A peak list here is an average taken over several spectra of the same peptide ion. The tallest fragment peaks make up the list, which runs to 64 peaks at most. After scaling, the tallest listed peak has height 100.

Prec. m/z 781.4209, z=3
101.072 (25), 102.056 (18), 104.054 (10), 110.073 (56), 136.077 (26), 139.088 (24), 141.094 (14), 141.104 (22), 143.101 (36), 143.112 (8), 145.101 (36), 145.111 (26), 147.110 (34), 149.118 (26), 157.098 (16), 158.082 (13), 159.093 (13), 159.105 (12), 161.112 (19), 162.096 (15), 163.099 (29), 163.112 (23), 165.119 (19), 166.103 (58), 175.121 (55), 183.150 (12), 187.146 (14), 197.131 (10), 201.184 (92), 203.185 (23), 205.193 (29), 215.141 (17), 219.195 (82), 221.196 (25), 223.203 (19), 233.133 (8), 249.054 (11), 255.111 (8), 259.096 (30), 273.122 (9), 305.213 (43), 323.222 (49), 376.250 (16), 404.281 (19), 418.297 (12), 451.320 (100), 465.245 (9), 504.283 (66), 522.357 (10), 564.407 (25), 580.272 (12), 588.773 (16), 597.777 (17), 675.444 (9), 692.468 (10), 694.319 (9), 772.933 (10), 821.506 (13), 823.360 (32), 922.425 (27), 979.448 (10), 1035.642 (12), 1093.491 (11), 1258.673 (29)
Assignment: (+304.21)-C(+57.02)N(+0.98)NEVGNTLTLEQLK(+304.21)
Estimated probability: 0.95
Modifications: an iTRAQ 8-plex tag on the N-terminus, carbamidomethylation on C1, deamidation on N2 and an iTRAQ 8-plex tag on K15
Matched intensity: 22%
Backbone bonds with an ion: 12 of 14
Marked peaks: y1 451.32; y2 564.41; y3 692.47; y4 821.51; y6 1035.64; b1 465.25; b2 580.27; b3 694.32; b4 823.36; b5 922.43; b6 979.45; b7 1093.49; Q immonium 101.07; E immonium 102.06; whole tag 305.21

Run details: Source organism: Escherichia coli. Fragmentation = HCD.